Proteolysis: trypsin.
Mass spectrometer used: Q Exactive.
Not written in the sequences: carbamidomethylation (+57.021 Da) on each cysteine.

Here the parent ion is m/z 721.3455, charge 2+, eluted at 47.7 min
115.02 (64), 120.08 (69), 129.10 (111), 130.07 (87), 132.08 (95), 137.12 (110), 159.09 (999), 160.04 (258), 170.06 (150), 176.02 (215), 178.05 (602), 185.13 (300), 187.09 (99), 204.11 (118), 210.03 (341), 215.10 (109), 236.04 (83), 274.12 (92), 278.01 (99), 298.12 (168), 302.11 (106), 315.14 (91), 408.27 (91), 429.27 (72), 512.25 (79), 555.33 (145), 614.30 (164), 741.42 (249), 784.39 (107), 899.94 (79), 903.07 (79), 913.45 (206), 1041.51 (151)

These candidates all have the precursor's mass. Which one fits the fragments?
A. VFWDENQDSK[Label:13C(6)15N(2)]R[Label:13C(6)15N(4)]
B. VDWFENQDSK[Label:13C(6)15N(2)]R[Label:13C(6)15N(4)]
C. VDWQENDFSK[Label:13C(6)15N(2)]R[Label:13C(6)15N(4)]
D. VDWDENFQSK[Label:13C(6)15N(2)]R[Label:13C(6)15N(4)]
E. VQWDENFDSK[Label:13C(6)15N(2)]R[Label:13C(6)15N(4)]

Candidate C.

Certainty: 0.99
Identified fragments: 185.13: y1; 408.27: y3; 555.33: y4; 913.45: y7; 1041.51: y8; 614.30: y9++; 215.10: b2; 512.25: y8-H2O++; 274.12: int(DW-CO); 302.11: int(DW); 315.14: int(WQ); 120.08: immonium F; 159.09: immonium W